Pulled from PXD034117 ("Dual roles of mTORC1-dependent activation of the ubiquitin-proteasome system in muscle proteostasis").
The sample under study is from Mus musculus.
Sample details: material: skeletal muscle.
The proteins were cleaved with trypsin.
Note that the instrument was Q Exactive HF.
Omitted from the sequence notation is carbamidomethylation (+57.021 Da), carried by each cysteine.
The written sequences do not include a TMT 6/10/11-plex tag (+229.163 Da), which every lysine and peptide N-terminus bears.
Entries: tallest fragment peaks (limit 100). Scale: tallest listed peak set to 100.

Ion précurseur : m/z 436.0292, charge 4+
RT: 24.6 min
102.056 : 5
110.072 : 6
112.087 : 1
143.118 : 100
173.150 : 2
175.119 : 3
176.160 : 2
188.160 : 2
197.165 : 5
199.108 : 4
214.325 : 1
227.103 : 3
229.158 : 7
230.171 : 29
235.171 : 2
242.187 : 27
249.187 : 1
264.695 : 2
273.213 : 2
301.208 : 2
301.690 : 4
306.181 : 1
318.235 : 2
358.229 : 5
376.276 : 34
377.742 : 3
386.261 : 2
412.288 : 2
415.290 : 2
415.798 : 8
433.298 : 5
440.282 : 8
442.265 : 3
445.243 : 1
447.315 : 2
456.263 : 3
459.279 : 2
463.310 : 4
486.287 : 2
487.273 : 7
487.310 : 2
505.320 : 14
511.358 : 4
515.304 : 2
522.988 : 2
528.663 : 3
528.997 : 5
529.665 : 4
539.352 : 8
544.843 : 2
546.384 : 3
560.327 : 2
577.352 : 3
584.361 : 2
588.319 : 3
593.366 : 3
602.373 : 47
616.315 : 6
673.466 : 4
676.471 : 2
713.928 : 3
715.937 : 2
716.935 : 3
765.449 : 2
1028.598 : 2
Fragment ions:
| m/z | ion |
|---|---|
| 102.056 | E immonium |
| 112.087 | R-NH3 immonium |
| 229.158 | b2^2 |
| 230.171 | tag ion |
| 273.213 | a1 |
| 301.208 | b1 |
| 376.276 | y1 |
| 415.798 | y3^2 |
| 440.282 | b2-NH3 |
| 456.263 | b6^2 |
| 539.352 | b3-NH3 |
| 544.843 | y5^2 |
| 584.361 | y6-H2O^2 |
| 593.366 | y6^2 |
| 765.449 | b5-NH3 |
Proposed peptide: ARVPEEPKK
Chance of being right: 99%
PTMs: only the fixed ones
Chemical formula: C70[13C]12H140N17[15N]3O20
Share of listed intensity explained: 27%
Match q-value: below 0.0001
Taxon: Mus musculus